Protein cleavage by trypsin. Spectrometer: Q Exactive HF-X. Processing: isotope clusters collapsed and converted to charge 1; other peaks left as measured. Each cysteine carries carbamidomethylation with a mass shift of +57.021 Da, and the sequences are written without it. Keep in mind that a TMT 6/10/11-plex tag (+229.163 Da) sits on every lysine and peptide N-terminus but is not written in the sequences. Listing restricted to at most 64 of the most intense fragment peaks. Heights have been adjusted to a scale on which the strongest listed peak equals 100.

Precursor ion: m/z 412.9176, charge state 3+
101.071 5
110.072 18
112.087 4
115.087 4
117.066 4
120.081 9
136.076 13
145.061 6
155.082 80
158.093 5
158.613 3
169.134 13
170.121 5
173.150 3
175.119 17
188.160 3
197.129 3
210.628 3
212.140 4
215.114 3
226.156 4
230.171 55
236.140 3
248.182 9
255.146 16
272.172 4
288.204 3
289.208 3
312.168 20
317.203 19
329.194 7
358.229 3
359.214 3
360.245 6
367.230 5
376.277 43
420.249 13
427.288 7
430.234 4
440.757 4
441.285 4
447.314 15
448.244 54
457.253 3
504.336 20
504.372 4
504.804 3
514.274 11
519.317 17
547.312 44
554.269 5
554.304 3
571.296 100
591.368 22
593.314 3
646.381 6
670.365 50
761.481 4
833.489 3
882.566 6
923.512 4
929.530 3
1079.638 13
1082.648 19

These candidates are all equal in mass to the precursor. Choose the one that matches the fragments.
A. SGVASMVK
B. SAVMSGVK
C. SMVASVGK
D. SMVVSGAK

The answer is D. b and y ions matched in the spectrum: 2 for A, 2 for B, 4 for C and 8 for D.

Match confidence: very high
Assignments: 230.171: cleaved tag, 448.244: b2, 547.312: b3, 376.277: y1, 591.368: y4, 504.336: y3, 317.203: b1, 519.317: a3, 447.314: y2, 420.249: a2, 646.381: b4, 430.234: b2-H2O, 289.208: a1